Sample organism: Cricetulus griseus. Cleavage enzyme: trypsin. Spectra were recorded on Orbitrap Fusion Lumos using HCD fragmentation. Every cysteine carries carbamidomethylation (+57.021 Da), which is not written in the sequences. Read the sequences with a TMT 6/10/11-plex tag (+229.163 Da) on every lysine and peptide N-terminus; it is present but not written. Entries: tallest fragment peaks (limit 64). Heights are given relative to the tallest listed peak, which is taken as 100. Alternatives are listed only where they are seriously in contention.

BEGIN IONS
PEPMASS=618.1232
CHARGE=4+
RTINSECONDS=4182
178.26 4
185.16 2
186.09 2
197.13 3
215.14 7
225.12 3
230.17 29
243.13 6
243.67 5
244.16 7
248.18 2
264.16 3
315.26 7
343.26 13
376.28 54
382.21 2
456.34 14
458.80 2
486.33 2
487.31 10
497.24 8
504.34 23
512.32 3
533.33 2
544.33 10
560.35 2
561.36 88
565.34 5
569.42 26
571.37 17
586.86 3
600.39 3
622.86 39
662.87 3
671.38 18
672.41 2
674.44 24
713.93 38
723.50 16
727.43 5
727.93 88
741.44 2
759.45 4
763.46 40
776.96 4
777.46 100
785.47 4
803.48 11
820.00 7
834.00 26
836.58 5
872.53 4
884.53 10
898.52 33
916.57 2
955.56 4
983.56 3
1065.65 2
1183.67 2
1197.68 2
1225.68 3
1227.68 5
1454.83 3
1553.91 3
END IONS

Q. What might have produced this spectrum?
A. IIDTSLTRDPLVIELGQK
Assignment confidence: very high, 99%

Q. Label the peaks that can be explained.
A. 186.09 = internal GQ | 197.13 = internal LT-18 | 215.14 = internal LT | 225.12 = internal IE-18 | 230.17 = whole tag | 243.13 = internal IE | 244.16 = y2-17^2 | 315.26 = a1 | 343.26 = b1 | 376.28 = y1 | 456.34 = b2 | 486.33 = y2-18 | 487.31 = y2-17 | 504.34 = y2 | 544.33 = y3-17 | 561.36 = y3 | 565.34 = b8^2 | 571.37 = b3 | 622.86 = b9^2 | 662.87 = b10-17^2 | 671.38 = b10^2 | 672.41 = b4 | 674.44 = y4 | 727.93 = b11^2 | 741.44 = b5-18 | 759.45 = b5 | 777.46 = b12^2 | 785.47 = y5-18 | 803.48 = y5 | 834.00 = b13^2 | 872.53 = b6 | 898.52 = b14^2 | 916.57 = y6 | 955.56 = b7-18 | 1227.68 = b9-17 | 1454.83 = b11 | 1553.91 = b12